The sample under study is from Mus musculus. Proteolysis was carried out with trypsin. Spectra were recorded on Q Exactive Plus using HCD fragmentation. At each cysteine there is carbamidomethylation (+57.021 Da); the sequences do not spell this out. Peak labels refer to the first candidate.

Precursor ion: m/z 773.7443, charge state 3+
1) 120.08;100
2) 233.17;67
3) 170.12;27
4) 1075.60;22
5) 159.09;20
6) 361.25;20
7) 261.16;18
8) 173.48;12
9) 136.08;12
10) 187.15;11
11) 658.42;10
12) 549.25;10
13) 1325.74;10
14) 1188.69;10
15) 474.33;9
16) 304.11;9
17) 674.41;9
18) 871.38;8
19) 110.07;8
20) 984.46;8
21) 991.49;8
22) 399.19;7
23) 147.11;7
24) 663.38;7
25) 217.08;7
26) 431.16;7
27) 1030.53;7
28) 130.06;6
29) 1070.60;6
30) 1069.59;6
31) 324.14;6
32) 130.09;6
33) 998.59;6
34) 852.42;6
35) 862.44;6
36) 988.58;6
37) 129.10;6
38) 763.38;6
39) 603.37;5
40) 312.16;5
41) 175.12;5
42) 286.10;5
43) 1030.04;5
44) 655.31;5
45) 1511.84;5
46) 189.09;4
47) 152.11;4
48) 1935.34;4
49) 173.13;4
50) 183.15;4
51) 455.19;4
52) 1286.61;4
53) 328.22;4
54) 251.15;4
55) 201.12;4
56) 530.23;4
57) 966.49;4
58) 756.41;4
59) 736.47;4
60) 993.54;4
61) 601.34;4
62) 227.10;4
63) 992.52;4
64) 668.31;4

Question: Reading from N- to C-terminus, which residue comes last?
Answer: K, that is, lysine.

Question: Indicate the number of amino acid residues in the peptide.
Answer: 19 residues long.

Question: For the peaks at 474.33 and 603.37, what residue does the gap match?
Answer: That is a gap of 129.04, so it matches glutamate (E) (residue mass 129.04).

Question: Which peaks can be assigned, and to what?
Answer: 147.11 is y1+; 361.25 is y2+; 474.33 is y3+; 603.37 is y4+; 674.41 is y5+; 1075.60 is y9+; 1188.69 is y10+; 1325.74 is y11+; 663.38 is y11++; 1511.84 is y12+; 756.41 is y12++; 1030.04 is y17++; 261.16 is b2+; 129.10 is y1-H2O+; 130.09 is y1-NH3+; 233.17 is a2+; 173.13 is int(LS-CO); 189.09 is int(SE-CO); 201.12 is int(LS); 217.08 is int(SE); 251.15 is int(HI); 286.10 is int(SES-H2O); 304.11 is int(SES); 324.14 is int(WH); 328.22 is int(LK[hydroxyisobutyryl]); 455.19 is int(MWH); 110.07 is H immonium; 120.08 is F immonium; 159.09 is W immonium; 1030.53 is y17++ iso1

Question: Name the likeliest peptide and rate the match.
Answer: {"FLSESLMWHISSQVAELK[hydroxyisobutyryl]K": 0.90}